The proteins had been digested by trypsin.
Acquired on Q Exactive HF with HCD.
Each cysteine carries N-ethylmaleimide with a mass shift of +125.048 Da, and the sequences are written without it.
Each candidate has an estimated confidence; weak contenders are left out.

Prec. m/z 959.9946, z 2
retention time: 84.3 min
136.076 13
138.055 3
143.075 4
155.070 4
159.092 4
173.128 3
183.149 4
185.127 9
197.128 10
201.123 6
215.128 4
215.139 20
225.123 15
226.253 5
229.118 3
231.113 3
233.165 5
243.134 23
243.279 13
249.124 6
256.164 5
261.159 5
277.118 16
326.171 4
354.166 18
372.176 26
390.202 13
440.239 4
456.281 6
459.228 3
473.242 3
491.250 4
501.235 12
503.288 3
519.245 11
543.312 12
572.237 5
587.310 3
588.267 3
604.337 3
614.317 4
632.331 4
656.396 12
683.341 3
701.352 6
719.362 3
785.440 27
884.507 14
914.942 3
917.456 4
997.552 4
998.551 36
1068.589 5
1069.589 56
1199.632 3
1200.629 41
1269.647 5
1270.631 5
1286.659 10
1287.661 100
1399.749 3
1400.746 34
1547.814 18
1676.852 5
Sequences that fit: {"ELEFLSMANVELSSLAR[+10.0083]": "firm"}
Monoisotopic mass: 1917.9745 Da | Bond coverage: 14 of 16 | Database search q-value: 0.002 | Order not shown by the fragments: E1-L2, S14-L15
Marked peaks:
136.076 13 <n/a>
138.055 3 <n/a>
143.075 4 <n/a>
155.070 4 <n/a>
159.092 4 <n/a>
173.128 3 <internal LS-CO>
183.149 4 <n/a>
185.127 9 <y1>
197.128 10 <n/a>
201.123 6 <internal LS>
215.128 4 <n/a>
215.139 20 <a2>
225.123 15 <b2-H2O>
226.253 5 <n/a>
229.118 3 <internal VE>
231.113 3 <n/a>
233.165 5 <internal FL-CO>
243.134 23 <b2>
243.279 13 <n/a>
249.124 6 <internal EF-CO>
256.164 5 <y2>
261.159 5 <internal FL>
277.118 16 <internal EF>
326.171 4 <n/a>
354.166 18 <b3-H2O>
372.176 26 <b3>
390.202 13 <internal LEF>
440.239 4 <n/a>
456.281 6 <y4>
459.228 3 <n/a>
473.242 3 <n/a>
491.250 4 <a4>
501.235 12 <b4-H2O>
503.288 3 <internal LEFL>
519.245 11 <b4>
543.312 12 <y5>
572.237 5 <n/a>
587.310 3 <n/a>
588.267 3 <n/a>
604.337 3 <a5>
614.317 4 <b5-H2O>
632.331 4 <b5>
656.396 12 <y6>
683.341 3 <n/a>
701.352 6 <b6-H2O>
719.362 3 <b6>
785.440 27 <y7>
884.507 14 <y8>
914.942 3 <n/a>
917.456 4 <n/a>
997.552 4 <n/a>
998.551 36 <y9>
1068.589 5 <n/a>
1069.589 56 <y10>
1199.632 3 <n/a>
1200.629 41 <y11>
1269.647 5 <y12-H2O>
1270.631 5 <y12-NH3>
1286.659 10 <n/a>
1287.661 100 <y12>
1399.749 3 <n/a>
1400.746 34 <y13>
1547.814 18 <y14>
1676.852 5 <y15>